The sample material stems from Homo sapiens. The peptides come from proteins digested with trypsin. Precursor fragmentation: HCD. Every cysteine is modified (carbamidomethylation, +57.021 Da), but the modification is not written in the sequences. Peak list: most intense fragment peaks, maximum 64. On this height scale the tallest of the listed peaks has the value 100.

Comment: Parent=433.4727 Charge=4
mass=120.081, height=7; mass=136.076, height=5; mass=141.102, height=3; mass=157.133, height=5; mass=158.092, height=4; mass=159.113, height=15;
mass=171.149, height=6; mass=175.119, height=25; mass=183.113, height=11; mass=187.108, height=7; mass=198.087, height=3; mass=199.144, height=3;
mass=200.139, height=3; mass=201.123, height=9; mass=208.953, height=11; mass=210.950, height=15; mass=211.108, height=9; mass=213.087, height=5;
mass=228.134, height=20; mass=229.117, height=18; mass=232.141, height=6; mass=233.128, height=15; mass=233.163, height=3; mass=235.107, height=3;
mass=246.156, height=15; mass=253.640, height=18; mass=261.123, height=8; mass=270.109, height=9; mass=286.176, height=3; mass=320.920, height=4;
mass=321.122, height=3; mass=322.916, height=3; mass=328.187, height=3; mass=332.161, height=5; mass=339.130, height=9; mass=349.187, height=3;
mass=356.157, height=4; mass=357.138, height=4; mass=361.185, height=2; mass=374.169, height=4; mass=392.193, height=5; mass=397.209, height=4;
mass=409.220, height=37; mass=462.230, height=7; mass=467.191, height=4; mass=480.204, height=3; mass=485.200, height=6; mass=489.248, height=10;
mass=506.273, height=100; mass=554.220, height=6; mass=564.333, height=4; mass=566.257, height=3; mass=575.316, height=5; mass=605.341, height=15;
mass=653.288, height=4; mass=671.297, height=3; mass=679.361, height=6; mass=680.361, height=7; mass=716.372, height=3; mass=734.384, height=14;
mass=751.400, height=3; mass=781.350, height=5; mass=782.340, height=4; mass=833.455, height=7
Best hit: INPDGSQSVVEVPYAR (prob. 0.99)
Formula: C75H119N21O26 | Monoisotopic mass: 1729.8635 Da | Mass error: -1.0 ppm | Backbone bonds with an ion: 8 of 15 | Protein match: Protein canopy homolog 2 (CNPY2, Q9Y2B0) | Position in protein: 58-73 | Protein's organism: Homo sapiens | Measured neutral mass: 1729.862 Da | Order taken from the database: I1-N2, P3-V9
Annotated peaks:
mass=120.081, height=7 "?"; mass=136.076, height=5 "imm. Y"; mass=141.102, height=3 "?"; mass=157.133, height=5 "?"; mass=158.092, height=4 "y1-NH3"; mass=159.113, height=15 "int. SV-CO";
mass=171.149, height=6 "int. VV-CO"; mass=175.119, height=25 "y1"; mass=183.113, height=11 "?"; mass=187.108, height=7 "int. SV"; mass=198.087, height=3 "?"; mass=199.144, height=3 "int. VV";
mass=200.139, height=3 "a2"; mass=201.123, height=9 "int. VE-CO"; mass=208.953, height=11 "?"; mass=210.950, height=15 "?"; mass=211.108, height=9 "b2-NH3"; mass=213.087, height=5 "int. PD";
mass=228.134, height=20 "b2"; mass=229.117, height=18 "int. VE"; mass=232.141, height=6 "?"; mass=233.128, height=15 "int. PY-CO"; mass=233.163, height=3 "?"; mass=235.107, height=3 "int. YA";
mass=246.156, height=15 "y2"; mass=253.640, height=18 "y4++"; mass=261.123, height=8 "int. PY"; mass=270.109, height=9 "int. PDG"; mass=286.176, height=3 "int. SVV"; mass=320.920, height=4 "?";
mass=321.122, height=3 "?"; mass=322.916, height=3 "?"; mass=328.187, height=3 "int. VVE"; mass=332.161, height=5 "int. PYA"; mass=339.130, height=9 "?"; mass=349.187, height=3 "?";
mass=356.157, height=4 "?"; mass=357.138, height=4 "int. PDGS"; mass=361.185, height=2 "?"; mass=374.169, height=4 "?"; mass=392.193, height=5 "y3-NH3"; mass=397.209, height=4 "?";
mass=409.220, height=37 "y3"; mass=462.230, height=7 "?"; mass=467.191, height=4 "?"; mass=480.204, height=3 "b5-NH3"; mass=485.200, height=6 "int. PDGSQ"; mass=489.248, height=10 "y4-NH3";
mass=506.273, height=100 "y4"; mass=554.220, height=6 "?"; mass=564.333, height=4 "?"; mass=566.257, height=3 "b6-H2O"; mass=575.316, height=5 "?"; mass=605.341, height=15 "y5";
mass=653.288, height=4 "?"; mass=671.297, height=3 "?"; mass=679.361, height=6 "?"; mass=680.361, height=7 "?"; mass=716.372, height=3 "y6-H2O"; mass=734.384, height=14 "y6";
mass=751.400, height=3 "?"; mass=781.350, height=5 "b8-H2O"; mass=782.340, height=4 "?"; mass=833.455, height=7 "y7"